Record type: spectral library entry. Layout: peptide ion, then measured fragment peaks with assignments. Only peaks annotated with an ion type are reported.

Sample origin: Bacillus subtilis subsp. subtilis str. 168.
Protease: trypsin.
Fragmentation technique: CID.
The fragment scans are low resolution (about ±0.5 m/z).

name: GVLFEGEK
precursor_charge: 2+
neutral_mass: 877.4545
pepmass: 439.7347
mz: [147.14,157.06,259.16,270.25,276.12,333.25,361.69,417.40,430.50,462.28,546.25,585.45,609.34,722.45,732.54]
I: [3,10,4,12,18,3,40,8,97,7,3,3,54,100,4]
annotation: ["y1","b2","y2-NH3","b3","y2","y3","y6++","b4","p-H2O++","y4","b5","b6-H2O","y5","y6","b7"]
Conf.: 99%

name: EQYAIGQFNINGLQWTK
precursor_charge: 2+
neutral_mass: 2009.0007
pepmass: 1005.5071
mz: [403.12,434.24,562.33,587.32,605.32,675.51,732.42,733.47,760.11,795.72,829.61,846.51,847.52,877.23,919.55,937.43,959.71,1073.65,1074.69,1146.60,1147.64,1164.59,1165.70,1220.76,1221.77,1278.79,1348.85,1405.78,1406.78,1431.78,1448.68,1518.88,1519.83,1559.78,1576.86,1590.02,1590.99]
I: [13,7,16,12,10,8,21,5,10,11,5,37,9,20,8,8,5,21,11,7,16,9,8,28,19,5,14,100,58,7,6,17,7,6,6,11,6]
annotation: ["b3-H2O","y3","y4","b5-H2O","b5","y5","y6","y6 iso1","y13++","y14++","y7-NH3","y7","y7 iso1","y15++","b8-H2O","b8","y8","y9","y9 iso1","b10-H2O","b10-NH3","b10","b10 iso1","y10","y10 iso1","b11","y11","y12","y12 iso1","b13-NH3","b13","y13","y13 iso1","b14-NH3","b14","y14","y14 iso1"]
Conf.: 99%

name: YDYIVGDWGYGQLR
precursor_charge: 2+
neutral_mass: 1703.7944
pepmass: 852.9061
mz: [279.09,442.24,473.30,527.35,555.37,626.33,632.45,636.43,654.43,693.36,711.43,713.98,808.53,826.31,844.05,879.48,994.50,1012.42,1051.56,1052.44,1069.58,1132.68,1150.62,1232.62,1263.85,1417.67,1530.90]
I: [3,12,10,8,9,8,3,9,16,26,3,12,5,12,8,23,20,14,100,4,4,3,53,8,8,4,3]
annotation: ["b2","b3","y4","a4","b4","a5","y11++","y5","b5","b6-H2O or y6","b6","y12++","b7-H2O","b7","p-H2O++","y7","y8","b8","y9","y9 iso1","b9","y10-H2O","y10","b10","y11","b12","b13"]
Conf.: 99%

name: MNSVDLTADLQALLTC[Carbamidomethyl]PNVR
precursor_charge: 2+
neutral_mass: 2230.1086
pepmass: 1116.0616
mz: [468.39,485.29,645.35,746.49,761.44,814.49,841.63,859.56,947.57,972.68,984.70,1042.73,1043.69,1044.49,1060.68,1170.74,1171.77,1172.63,1188.69,1241.84,1259.72,1284.89,1354.78,1372.76,1381.97,1399.91,1467.84,1471.03,1485.96,1569.03,1572.04,1586.84,1685.02,1729.06,1746.97,1800.23]
I: [3,37,63,84,4,4,6,100,9,39,4,7,47,4,8,4,26,5,10,11,18,23,15,31,3,34,14,32,20,17,24,22,6,19,30,10]
annotation: ["y4-NH3","y4","y5","y6","b7","b8-H2O","y7-H2O","y7","b9","y8","y18-H2O++","b10-H2O","y9","y9 iso1","b10","b11-H2O","y10","y10 iso1","b11","b12-H2O","b12","y11","b13-H2O","b13","y12-H2O","y12","b14-H2O","y13","b14","b15-H2O","y14","b15","y15","b16-H2O","b16","y16"]
Conf.: 99%